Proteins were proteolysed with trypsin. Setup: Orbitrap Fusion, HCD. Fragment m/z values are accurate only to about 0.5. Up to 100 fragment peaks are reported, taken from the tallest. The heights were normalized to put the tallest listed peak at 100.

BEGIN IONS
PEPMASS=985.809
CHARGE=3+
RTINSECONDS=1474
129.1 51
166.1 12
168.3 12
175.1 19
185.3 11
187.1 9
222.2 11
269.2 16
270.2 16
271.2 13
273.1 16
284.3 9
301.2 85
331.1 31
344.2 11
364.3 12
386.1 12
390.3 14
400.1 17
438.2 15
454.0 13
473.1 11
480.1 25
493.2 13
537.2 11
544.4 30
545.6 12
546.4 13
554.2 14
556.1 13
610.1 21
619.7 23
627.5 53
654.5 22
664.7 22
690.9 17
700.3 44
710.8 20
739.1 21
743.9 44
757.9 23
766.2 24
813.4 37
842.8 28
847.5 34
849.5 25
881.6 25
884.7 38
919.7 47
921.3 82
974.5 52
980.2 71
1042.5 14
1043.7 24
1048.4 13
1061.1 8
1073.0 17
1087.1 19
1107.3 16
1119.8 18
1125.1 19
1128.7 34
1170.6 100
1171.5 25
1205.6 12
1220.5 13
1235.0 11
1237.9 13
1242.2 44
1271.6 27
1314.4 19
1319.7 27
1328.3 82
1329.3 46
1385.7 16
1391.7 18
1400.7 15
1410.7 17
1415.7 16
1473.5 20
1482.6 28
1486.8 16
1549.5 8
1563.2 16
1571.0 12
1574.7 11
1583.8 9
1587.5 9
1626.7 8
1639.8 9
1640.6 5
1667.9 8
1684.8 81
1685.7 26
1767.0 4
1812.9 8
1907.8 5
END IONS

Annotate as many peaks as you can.
175.1 [y(1)+], 554.2 [y(4)+], 974.5 [y(7)+], 1170.6 [y(9)+], 1271.6 [y(10)+], 1385.7 [y(11)+], 1684.8 [y(14)+], 1812.9 [y(15)+], 1128.7 [y(20)++], 1242.2 [y(22)++], 1328.3 [y(24)++], 301.2 [b(2)+], 473.1 [b(4)+], 700.3 [b(6)+], 386.1 [b(7)++], 493.2 [b(9)++], 1571.0 [b(15)+], 1073.0 [b(20)++], 1667.9 [b(16)-NH3+], 273.1 [a(2)+], 537.2 [y(4)-NH3+ or y(8)++], 842.8 [y(14)++ or b(16)++], 1042.5 [b(10)+ or y(18)++], 980.2 [precursor-H2O+++], 1171.5 [y(9)+ isotope], 1685.7 [y(14)+ isotope]

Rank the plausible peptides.
YHGDKVATIGTKPDSNTPVYQESYER - confident